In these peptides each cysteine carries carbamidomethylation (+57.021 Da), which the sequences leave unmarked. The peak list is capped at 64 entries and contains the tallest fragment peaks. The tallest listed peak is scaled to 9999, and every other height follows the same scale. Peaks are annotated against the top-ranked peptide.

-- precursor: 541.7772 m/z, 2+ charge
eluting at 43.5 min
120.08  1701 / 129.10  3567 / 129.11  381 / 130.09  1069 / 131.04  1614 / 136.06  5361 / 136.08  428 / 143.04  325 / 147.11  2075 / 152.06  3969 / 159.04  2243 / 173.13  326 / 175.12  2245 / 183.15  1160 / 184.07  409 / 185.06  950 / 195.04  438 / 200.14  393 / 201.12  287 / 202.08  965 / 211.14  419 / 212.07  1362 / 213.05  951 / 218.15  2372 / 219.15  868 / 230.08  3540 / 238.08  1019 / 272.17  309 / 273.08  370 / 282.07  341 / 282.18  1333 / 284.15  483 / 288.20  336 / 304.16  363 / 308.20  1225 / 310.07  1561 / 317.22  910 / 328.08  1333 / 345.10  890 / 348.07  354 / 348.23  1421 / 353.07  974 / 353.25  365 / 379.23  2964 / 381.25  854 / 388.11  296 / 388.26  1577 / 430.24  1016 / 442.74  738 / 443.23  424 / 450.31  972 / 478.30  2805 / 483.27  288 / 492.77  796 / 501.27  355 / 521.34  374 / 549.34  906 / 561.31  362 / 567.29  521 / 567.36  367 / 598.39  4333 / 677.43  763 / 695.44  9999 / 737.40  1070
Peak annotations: {"y1": 147.11, "y2": 218.15, "y3": 317.22, "y4": 388.26, "y6": 598.39, "y7": 695.44, "y7^2": 348.23, "b1": 159.04, "b2": 273.08, "b3": 388.11, "y1-H2O": 129.10, "y1-NH3": 130.09, "y2-H2O": 200.14, "y2-NH3": 201.12, "a1": 131.04, "int PIA": 282.18, "int PPI": 308.20, "int PPIA": 379.23, "int PIAV": 381.25, "int PPIAV": 478.30, "int PPIAVA": 549.34}
Ranked matches:
* [Carbamyl]-DNDPPIAVAK: weak
Measured neutral mass: 1081.540 Da

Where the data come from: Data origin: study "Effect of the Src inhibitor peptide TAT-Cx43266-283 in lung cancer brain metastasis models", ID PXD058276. The sample comes from Mus musculus. Experimental condition: extract: phosphopeptides (titanium dioxide enrichment). The digesting enzyme was trypsin. Spectra were acquired on Q Exactive.